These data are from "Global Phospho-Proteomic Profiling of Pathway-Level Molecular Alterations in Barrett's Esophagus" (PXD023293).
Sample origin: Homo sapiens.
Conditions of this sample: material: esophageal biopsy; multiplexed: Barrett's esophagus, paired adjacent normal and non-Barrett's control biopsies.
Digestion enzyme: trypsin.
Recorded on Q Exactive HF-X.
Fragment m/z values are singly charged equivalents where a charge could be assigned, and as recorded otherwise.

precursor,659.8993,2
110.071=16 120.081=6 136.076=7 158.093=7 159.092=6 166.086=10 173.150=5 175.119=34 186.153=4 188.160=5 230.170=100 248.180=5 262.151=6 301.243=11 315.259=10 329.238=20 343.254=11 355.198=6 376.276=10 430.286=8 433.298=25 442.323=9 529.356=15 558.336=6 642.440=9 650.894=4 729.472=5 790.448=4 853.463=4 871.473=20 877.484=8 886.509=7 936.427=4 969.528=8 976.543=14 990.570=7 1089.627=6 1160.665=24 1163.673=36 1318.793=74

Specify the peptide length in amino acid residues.
A total of 10 residues.

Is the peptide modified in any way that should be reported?
Yes, list a TMT 6/10/11-plex tag on the N-terminus.

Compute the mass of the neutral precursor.
Mass (neutral) 1317.784 Da, computed as (m/z − 1.00728) × 2.

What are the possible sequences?
(tmt)-LSVISSNTLR 99%

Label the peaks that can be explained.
{"y1-NH3": 158.093, "y1": 175.119, "cleaved tag": 230.170, "a1": 315.259, "b1": 343.254, "b2": 430.286, "b3": 529.356, "b4": 642.440, "parent-H2O++": 650.894, "b5": 729.472, "y7": 790.448, "y9": 976.543, "parent": 1318.793}

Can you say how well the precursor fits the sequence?
Against the calculated m/z of 659.8982, the error is +1.6 ppm.